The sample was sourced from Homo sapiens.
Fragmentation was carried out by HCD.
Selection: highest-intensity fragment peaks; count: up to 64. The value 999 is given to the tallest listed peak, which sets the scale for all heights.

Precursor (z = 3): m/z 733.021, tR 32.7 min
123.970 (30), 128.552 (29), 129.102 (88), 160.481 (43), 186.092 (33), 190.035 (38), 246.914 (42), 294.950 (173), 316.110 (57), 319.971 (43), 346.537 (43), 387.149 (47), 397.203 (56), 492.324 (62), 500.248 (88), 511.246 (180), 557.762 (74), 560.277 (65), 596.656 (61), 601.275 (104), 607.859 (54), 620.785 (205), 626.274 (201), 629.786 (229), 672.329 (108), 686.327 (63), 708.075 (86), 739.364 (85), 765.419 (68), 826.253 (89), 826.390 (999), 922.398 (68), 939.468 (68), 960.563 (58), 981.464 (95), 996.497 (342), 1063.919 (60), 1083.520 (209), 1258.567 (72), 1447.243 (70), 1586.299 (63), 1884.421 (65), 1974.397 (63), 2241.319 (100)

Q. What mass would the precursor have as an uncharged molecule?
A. The value is 2196.041 Da, the product of (m/z − 1.00728) and 3.

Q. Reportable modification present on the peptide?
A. Yes, namely oxidation on M9.

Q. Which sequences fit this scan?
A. KIIHGSESM(+15.99)DSGISLDNSYK (prob. 99%)

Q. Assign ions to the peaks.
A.
129.102 → y1-H2O
397.203 → y3
492.324 → b4
500.248 → b9++
511.246 → y4
557.762 → b10++
601.275 → b11++
620.785 → b12-H2O++
626.274 → y5
629.786 → b12++
686.327 → b13++
739.364 → y6
765.419 → b7
826.390 → y7
939.468 → y8
981.464 → b9-H2O
996.497 → y9
1083.520 → y10
1258.567 → b12

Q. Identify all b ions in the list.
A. b4, b7, b9, b10, b11, b12 and b13.

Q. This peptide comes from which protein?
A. Caspase-3 (CASP3, P42574), residues 19 to 38.

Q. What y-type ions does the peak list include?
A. y3, y4, y5, y6, y7, y8, y9 and y10.

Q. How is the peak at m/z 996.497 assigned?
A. Identity of m/z 996.497: y9 - the last 9 residues (GISLDNSYK), charge 1+.